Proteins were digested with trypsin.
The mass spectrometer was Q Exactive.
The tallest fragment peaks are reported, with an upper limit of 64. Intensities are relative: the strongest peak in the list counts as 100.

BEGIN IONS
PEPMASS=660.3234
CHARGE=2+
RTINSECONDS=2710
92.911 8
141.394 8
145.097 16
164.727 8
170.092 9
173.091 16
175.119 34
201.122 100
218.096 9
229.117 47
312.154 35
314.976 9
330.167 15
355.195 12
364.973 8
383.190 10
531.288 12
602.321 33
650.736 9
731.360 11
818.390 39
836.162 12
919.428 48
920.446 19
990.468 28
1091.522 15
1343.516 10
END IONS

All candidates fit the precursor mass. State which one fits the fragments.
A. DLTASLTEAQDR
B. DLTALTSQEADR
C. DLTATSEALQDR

DLTATSEALQDR (C). Number of matched b and y ions: 5 for A, 5 for B and 9 for C.

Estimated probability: 99%
Ions assigned: y(1) (175.119) | y(4) (531.288) | y(5) (602.321) | y(6) (731.360) | y(7) (818.390) | y(8) (919.428) | y(9) (990.468) | y(10) (1091.522) | b(2) (229.117) | b(3) (330.167) | b(3)-H2O (312.154) | b(4)-H2O (383.190) | a(2) (201.122) | int TA-CO (145.097) | int TA (173.091)